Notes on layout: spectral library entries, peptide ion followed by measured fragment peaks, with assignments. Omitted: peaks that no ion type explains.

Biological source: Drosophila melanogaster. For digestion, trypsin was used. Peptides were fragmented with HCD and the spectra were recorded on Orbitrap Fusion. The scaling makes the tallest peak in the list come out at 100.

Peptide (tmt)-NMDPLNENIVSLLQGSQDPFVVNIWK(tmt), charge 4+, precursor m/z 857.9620
120.081 8 imm(F)
159.091 4 imm(W)
173.128 4 int. SL-28
186.087 3 int. QG
198.087 2 int. SQ-18
200.139 11 int. LN-28
201.123 5 int. SL
213.087 2 int. DP
214.118 8 int. VN
216.098 6 int. SQ
217.133 15 int. PF-28
226.082 10 int. NE-18
228.134 7 int. LN
230.170 14 intact tag
242.150 8 int. LQ
244.092 25 int. NE
245.128 19 int. PF
255.108 4 int. QGS-18
273.119 4 int. QGS
282.181 9 int. IVS-18
300.191 3 int. IVS
313.114 4 int. SQD-18
314.207 2 int. SLL
325.187 7 int. PLN
327.202 2 int. NIV
331.125 3 int. SQD
344.196 11 int. PFV
344.213 4 b1
358.135 9 int. NEN
360.155 7 int. DPF
376.275 38 y1
388.146 5 int. GSQD
443.265 4 int. PFVV
454.229 3 int. PLNE
459.223 3 int. DPFV
475.254 6 b2
545.328 2 y2-17
557.307 4 int. PFVVN
562.355 100 y2
568.272 5 int. PLNEN
590.280 76 b3
670.391 3 int. PFVVNI
675.439 19 y3
681.355 2 int. PLNENI
687.332 15 b4
772.421 5 y11-18^2
789.482 36 y4
800.416 56 b5
871.524 4 y5-17
888.550 28 y5
914.460 25 b6
987.617 7 y6
1015.508 3 a7
1043.502 21 b7
1129.550 3 a8
1140.519 5 b8-17
1157.545 42 b8
1214.712 3 y8-17
1231.740 15 y8
1242.633 3 a9
1270.629 11 b9
1346.765 3 y9
1369.697 7 b10
1438.717 5 b11-18
1456.729 3 b11
ID confidence: confident

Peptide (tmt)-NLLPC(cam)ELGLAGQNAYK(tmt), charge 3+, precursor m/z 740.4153
133.043 2 imm(C(cam))
136.076 5 imm(Y)
143.118 4 int. LG-28
158.092 3 int. GQ-28
171.112 3 int. LG
186.087 6 int. GQ
225.123 2 int. EL-18
230.096 4 int. PC(cam)-28
230.170 26 intact tag
243.133 2 int. EL
257.124 3 int. AGQ
258.090 7 int. PC(cam)
284.197 2 int. LGL
290.080 2 int. C(cam)E
300.130 2 int. GQN
314.144 2 int. QNA
344.213 8 b1
371.167 2 int. AGQN
376.275 32 y1
387.133 23 int. PC(cam)E
429.302 7 a2
457.297 29 b2
500.218 3 int. LPC(cam)E
539.339 37 y2
542.387 7 a3
553.356 2 b3-17
557.240 3 int. PC(cam)ELG
570.381 100 b3
610.376 21 y3
667.437 2 b4
707.391 4 y4-17
724.419 20 y4
799.471 2 a5
827.468 9 b5
835.453 4 y5-17
852.477 3 y5
892.473 5 y6-17
909.500 20 y6
928.514 6 a6
956.507 31 b6
963.513 4 y7-17
980.538 14 y7
1069.593 5 b7
1093.617 2 y8
1126.612 26 b8
1150.641 4 y9
ID confidence: confident